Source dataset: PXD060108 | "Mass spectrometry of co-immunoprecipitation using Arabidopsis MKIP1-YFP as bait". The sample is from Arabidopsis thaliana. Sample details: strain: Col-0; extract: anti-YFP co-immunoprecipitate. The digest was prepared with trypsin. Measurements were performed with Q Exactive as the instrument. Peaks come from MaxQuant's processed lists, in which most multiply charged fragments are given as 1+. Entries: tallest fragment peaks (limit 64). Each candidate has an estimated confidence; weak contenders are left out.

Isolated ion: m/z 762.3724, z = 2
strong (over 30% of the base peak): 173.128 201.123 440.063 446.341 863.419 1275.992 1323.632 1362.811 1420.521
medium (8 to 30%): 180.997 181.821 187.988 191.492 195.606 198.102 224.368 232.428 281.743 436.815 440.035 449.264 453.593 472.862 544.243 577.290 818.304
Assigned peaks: [(577.290, "y5"), (863.419, "y8"), (1323.632, "y12"), (201.123, "b2"), (544.243, "b5-H2O"), (173.128, "a2")]
Possible identities:
1) TVVDM[Oxidation]VTGQLSDSR 60%
Measured neutral mass: 1522.730 Da